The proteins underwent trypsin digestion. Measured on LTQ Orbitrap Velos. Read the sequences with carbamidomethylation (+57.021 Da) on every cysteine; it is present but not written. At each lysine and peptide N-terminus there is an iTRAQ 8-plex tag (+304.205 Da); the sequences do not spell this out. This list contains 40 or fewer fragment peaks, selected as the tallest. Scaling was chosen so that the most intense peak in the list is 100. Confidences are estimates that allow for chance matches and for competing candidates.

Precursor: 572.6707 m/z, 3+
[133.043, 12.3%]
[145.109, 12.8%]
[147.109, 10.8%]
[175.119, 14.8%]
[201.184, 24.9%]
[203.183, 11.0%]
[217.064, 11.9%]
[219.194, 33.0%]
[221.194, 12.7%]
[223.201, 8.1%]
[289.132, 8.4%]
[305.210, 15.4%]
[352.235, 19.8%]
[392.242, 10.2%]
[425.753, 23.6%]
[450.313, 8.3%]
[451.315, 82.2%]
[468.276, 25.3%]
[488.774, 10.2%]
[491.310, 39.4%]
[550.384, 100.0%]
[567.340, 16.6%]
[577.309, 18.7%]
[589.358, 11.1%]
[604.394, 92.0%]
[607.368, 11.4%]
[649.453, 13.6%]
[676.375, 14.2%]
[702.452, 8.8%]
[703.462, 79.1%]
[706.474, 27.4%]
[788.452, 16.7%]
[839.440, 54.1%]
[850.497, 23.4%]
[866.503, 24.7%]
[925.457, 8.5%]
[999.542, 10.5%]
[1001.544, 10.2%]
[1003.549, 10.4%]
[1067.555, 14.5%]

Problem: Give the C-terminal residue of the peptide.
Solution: K, lysine.

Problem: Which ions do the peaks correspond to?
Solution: 133.043 = Imm-C(cam), 305.210 = cleaved tag, 392.242 = b1+, 451.315 = y1+, 491.310 = b2+, 550.384 = y2+, 604.394 = b3+, 649.453 = y3+, 703.462 = b4+, 706.474 = y4+, 850.497 = b5+, 866.503 = y5+, 1003.549 = b7-CH4SO+, 1067.555 = b7+

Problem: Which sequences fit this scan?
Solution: SVLVM(ox)CGVVK
Conf.: 0.99

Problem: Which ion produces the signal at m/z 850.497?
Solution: The annotation at m/z 850.497 is b5+, which stands for the first 5 residues (SVLVM), charge 1+.

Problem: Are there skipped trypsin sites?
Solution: Missed sites: 0.